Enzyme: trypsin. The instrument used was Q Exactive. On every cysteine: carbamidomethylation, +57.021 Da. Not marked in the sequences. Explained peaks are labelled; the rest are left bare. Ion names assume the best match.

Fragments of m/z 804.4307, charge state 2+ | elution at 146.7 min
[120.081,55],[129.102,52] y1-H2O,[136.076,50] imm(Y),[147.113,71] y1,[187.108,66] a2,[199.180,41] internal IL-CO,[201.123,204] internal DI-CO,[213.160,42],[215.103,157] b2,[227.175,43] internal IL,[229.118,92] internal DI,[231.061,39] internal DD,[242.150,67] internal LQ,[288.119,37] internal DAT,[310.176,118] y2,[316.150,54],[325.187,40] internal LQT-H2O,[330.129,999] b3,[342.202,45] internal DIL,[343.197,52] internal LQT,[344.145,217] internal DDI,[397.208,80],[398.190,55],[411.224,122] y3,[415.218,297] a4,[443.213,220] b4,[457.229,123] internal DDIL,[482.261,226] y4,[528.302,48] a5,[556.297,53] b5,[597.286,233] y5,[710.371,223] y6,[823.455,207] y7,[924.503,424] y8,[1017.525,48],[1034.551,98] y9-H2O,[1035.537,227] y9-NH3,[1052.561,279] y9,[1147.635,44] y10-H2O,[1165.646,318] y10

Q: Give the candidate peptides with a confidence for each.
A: VDDILQTLIDATYK 0.99